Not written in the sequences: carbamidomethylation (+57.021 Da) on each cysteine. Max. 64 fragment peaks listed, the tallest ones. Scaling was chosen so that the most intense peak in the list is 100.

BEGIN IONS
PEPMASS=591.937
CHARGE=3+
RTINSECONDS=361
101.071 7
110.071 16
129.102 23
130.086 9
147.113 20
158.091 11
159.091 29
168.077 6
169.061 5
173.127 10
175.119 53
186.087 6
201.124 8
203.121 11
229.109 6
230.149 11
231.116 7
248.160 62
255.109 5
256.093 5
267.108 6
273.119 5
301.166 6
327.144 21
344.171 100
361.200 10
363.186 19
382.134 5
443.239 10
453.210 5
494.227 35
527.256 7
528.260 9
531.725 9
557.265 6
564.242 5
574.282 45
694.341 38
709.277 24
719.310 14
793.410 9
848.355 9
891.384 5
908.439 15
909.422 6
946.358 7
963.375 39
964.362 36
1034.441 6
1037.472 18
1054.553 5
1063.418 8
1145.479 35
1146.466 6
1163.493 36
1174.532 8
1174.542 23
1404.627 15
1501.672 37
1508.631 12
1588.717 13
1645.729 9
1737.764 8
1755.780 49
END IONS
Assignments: 147.113 y1 +K, 248.160 y2 +T, 363.186 y3 +D, 494.227 y4 +M, 694.341 y6 +TV, 793.410 y7 +V, 908.439 y8 +D, 1037.472 y9 +E, 1174.542 y10 +H, 1404.627 y12 +TE, 1501.672 y13 +P, 1588.717 y14 +S, 1645.729 y15 +G, 186.087 b2 +QG, 273.119 b3 +S, 129.102 y1-H2O, 130.086 y1-NH3, 230.149 y2-H2O, 168.077 b2-H2O, 169.061 b2-NH3, 255.109 b3-H2O, 256.093 b3-NH3, 453.210 b5-H2O, 719.310 b7-H2O, 848.355 b8-H2O, 963.375 b9-H2O, 964.362 b9-NH3, 531.725 b10-H2O++, 1163.493 b11-H2O, 1508.631 b14-H2O, 101.071 a1, 158.091 a2, 173.127 internal VT-CO, 201.124 internal VT, 203.121 internal VM-CO, 231.116 internal VM, 267.108 internal EH, 382.134 internal HED, 709.277 internal PTEHED, 110.071 immonium H
Sequence: QGSPTEHEDVTVMDTK, probability 0.99
PTMs: none
Monoisotopic mass: 1772.7887 Da
Share of listed intensity explained: 59%
Bond coverage: 13 of 15
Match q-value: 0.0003
Stretches of unproven order: T5-E6, T11-V12

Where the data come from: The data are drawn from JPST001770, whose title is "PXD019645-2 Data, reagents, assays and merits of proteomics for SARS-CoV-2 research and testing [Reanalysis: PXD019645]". Peptides were produced with trypsin as the protease. Instrument | Orbitrap Fusion Lumos.